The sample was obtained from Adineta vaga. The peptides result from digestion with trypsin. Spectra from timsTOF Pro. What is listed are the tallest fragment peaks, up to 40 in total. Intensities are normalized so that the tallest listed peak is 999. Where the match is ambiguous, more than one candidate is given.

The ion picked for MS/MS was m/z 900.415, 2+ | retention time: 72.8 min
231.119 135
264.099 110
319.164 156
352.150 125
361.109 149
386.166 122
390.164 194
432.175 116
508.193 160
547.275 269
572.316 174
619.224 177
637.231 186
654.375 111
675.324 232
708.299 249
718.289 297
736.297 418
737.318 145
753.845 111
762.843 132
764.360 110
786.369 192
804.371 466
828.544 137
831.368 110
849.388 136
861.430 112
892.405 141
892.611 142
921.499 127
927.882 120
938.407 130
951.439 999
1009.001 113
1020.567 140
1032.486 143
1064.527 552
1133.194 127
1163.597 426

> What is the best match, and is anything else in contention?
EFAC[+57.0215]EVLFEQDIDGK (confident, 99%)

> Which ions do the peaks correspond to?
y3+ (319.164), b4+ (508.193), y5+ (547.275), b5-H2O+ (619.224), b5+ (637.231), y6+ (675.324), a6+ (708.299), b6-H2O+ (718.289), b6+ (736.297), y13-NH3++ (753.845), y7-H2O+ (786.369), y7+ (804.371), b7-H2O+ (831.368), b7+ (849.388), y8+ (951.439), y9+ (1064.527), y10+ (1163.597)

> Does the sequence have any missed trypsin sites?
None were missed.

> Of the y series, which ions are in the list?
y3, y5, y6, y7, y8, y9 and y10.

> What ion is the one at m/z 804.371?
m/z 804.371 is labelled y7+, which refers to the last 7 residues (EQDIDGK), charge 1+.

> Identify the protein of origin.
Actin-related protein 10 (EDS130_LOCUS5893, A0A813UD48, Adineta ricciae), residues 256 to 270; it is shared, with other genes numbering 1.